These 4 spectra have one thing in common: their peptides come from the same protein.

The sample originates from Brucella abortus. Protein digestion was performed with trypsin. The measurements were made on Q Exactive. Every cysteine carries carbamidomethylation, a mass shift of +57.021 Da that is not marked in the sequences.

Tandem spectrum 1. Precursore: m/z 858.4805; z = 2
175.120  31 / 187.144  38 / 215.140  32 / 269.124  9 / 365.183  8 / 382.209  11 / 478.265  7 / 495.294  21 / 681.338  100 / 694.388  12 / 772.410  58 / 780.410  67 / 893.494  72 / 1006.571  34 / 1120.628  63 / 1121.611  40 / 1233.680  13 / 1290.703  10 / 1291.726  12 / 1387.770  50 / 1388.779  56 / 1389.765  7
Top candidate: TLNPGLNLIVPFFDR
Certainty: 99%
Could also be: nothing close
What each peak is:
- 175.120: y1
- 187.144: a2
- 215.140: b2
- 269.124: int NPG
- 382.209: int LNPG
- 495.294: int PGLNL
- 681.338: y5
- 694.388: y12^2+
- 780.410: y6
- 893.494: y7
- 1006.571: y8
- 1120.628: y9
- 1233.680: y10
- 1290.703: y11
- 1387.770: y12
- 1388.779: y12 13C

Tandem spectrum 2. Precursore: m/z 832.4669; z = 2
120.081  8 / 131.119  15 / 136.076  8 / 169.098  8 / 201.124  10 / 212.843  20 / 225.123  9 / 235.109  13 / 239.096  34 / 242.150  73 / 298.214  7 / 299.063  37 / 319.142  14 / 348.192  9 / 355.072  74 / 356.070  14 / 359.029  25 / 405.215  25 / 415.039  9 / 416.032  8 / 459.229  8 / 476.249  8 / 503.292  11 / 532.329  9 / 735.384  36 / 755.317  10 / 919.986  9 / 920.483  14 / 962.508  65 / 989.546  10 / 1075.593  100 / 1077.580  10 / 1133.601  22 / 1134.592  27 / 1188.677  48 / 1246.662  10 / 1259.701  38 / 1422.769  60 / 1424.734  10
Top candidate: LQYAILNLTMTNIR
Certainty: 99%
Could also be: nothing close
What each peak is:
- 136.076: imm. Y
- 225.123: b2-NH3
- 235.109: int YA
- 242.150: b2
- 298.214: int AIL
- 348.192: int YAI
- 405.215: b3
- 459.229: b4-NH3
- 476.249: b4
- 503.292: y4
- 735.384: y6
- 962.508: y8
- 1075.593: y9
- 1188.677: y10
- 1259.701: y11
- 1422.769: y12

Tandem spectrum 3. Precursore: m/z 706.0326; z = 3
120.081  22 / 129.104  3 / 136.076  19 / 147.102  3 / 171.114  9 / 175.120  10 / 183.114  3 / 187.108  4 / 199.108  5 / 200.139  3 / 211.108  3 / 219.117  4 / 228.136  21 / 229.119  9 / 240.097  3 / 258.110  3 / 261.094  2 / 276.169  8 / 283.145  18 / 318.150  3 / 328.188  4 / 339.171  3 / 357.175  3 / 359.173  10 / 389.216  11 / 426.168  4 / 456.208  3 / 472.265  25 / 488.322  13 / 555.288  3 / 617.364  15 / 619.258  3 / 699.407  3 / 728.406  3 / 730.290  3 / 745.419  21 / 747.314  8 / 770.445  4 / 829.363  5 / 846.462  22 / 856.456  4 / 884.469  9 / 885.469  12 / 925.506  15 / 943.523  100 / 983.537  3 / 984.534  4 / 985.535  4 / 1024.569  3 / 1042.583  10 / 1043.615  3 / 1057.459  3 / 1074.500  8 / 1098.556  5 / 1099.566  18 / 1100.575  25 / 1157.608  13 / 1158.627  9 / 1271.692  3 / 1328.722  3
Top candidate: LNMMEQVLDVPTQEVITR
Certainty: 99%
Could also be: nothing close
What each peak is:
- 171.114: int PT-CO
- 175.120: y1
- 199.108: int PT
- 200.139: a2
- 211.108: b2-NH3
- 228.136: b2
- 229.119: int LD
- 240.097: int EQ-H2O
- 258.110: int EQ
- 276.169: y2
- 328.188: int VLD
- 357.175: int EQV
- 359.173: b3
- 456.208: int PTQE
- 472.265: y8^2+
- 488.322: y4
- 617.364: y5
- 619.258: b5
- 728.406: y6-NH3
- 730.290: b6-NH3
- 745.419: y6
- 747.314: b6
- 829.363: b7-NH3
- 846.462: y7
- 925.506: y8-H2O
- 943.523: y8
- 1024.569: y9-H2O
- 1042.583: y9
- 1057.459: b9-NH3
- 1074.500: b9
- 1157.608: y10

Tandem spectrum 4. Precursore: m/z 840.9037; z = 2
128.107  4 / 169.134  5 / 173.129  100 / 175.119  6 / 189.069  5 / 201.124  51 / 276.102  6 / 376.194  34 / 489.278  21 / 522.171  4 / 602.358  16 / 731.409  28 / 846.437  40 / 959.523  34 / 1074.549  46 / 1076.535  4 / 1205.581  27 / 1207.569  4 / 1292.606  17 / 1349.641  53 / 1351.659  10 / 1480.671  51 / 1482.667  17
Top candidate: TVMGSMDLDELLSNR
Certainty: 99%
Could also be: nothing close
What each peak is:
- 173.129: a2
- 175.119: y1
- 189.069: int MG
- 201.124: b2
- 276.102: int MGS
- 376.194: y3
- 489.278: y4
- 602.358: y5
- 731.409: y6
- 846.437: y7
- 959.523: y8
- 1074.549: y9
- 1205.581: y10
- 1292.606: y11
- 1349.641: y12
- 1480.671: y13

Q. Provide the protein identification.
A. SPFH domain/Band 7 family protein (BruAb2_0075, Q57A08).

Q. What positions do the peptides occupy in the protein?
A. TLNPGLNLIVPFFDR (43-57), LNMMEQVLDVPTQEVITR (62-79), LQYAILNLTMTNIR (107-120), TVMGSMDLDELLSNR (121-135).

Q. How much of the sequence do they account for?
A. Coverage = 62/328 residues = 19%.